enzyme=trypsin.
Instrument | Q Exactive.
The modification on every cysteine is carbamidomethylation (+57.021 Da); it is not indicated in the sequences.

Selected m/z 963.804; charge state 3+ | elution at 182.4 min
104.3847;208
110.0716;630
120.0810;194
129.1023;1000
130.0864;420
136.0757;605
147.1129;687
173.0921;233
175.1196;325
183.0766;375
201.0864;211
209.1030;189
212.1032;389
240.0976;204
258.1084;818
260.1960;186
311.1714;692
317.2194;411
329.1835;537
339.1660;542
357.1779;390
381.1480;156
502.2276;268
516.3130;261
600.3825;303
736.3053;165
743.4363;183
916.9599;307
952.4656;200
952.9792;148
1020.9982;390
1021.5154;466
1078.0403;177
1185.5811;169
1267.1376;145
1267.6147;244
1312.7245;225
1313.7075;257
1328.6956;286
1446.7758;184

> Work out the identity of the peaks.
110.0716 (H immonium); 120.0810 (F immonium); 129.1023 (y(1)-H2O); 130.0864 (y(1)-NH3); 136.0757 (Y immonium); 147.1129 (y(1)); 173.0921 (a(2)); 183.0766 (b(2)-H2O); 201.0864 (b(2)); 209.1030 (int. HA); 240.0976 (b(3)-H2O); 258.1084 (b(3)); 260.1960 (y(2)); 317.2194 (y(3)); 329.1835 (a(4)); 339.1660 (b(4)-H2O); 357.1779 (b(4)); 381.1480 (int. HAGD); 502.2276 (b(5)-H2O); 516.3130 (y(5)); 736.3053 (b(7)); 743.4363 (y(7)); 916.9599 (y(17)++); 952.4656 (y(18)++); 1020.9982 (y(19)++); 1185.5811 (y(22)++); 1267.1376 (y(23)++); 1313.7075 (y(12)-H2O); 1446.7758 (y(13))

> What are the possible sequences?
#1 EAGVYSEIHAGDVDDAFVRDQVAQGLK - 99%

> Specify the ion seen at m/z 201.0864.
Peak at m/z 201.0864, assigned b(2): the first 2 residues (EA), charge 1+.

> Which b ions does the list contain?
b2, b3, b4 and b7.

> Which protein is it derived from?
GMP synthase [glutamine-hydrolyzing] (guaA, Q7WK13), residues 24 to 50.

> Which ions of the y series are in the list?
y1, y2, y3, y5, y7, y13, y17, y18, y19, y22 and y23.